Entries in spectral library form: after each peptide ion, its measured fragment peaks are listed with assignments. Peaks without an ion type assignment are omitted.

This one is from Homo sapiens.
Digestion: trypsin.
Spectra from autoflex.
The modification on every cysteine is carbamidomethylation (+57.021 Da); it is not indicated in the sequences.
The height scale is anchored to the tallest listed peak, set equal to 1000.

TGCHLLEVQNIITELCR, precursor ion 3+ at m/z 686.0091
Peak: 455.720, Intensity: 86 = b(8)++
Peak: 519.760, Intensity: 73 = b(9)++
Peak: 569.247, Intensity: 110 = b(5)
Peak: 576.770, Intensity: 137 = b(10)++
Peak: 577.274, Intensity: 240 = y(4)
Peak: 633.315, Intensity: 77 = b(11)++
Peak: 678.322, Intensity: 500 = y(5)
Peak: 791.405, Intensity: 1000 = y(6)
Peak: 792.428, Intensity: 62 = y(13)-NH3++
Peak: 811.377, Intensity: 124 = b(7)
Peak: 910.441, Intensity: 392 = b(8)
Peak: 1152.542, Intensity: 127 = b(10)
Peak: 1153.540, Intensity: 133 = b(10) 13C
Est. probability: 0.99

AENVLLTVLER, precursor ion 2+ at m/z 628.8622
Peak: 304.163, Intensity: 37 = y(2)
Peak: 315.127, Intensity: 227 = b(3)
Peak: 386.203, Intensity: 48 = a(4)
Peak: 400.216, Intensity: 46 = y(3)-NH3
Peak: 414.192, Intensity: 82 = b(4)
Peak: 499.289, Intensity: 86 = y(4)-NH3
Peak: 516.317, Intensity: 66 = y(4)
Peak: 527.285, Intensity: 39 = b(5)
Peak: 617.361, Intensity: 444 = y(5)
Peak: 730.442, Intensity: 689 = y(6)
Peak: 741.417, Intensity: 42 = b(7)
Peak: 843.528, Intensity: 1000 = y(7)
Peak: 942.587, Intensity: 42 = y(8)
Peak: 1056.632, Intensity: 135 = y(9)
Est. probability: 0.99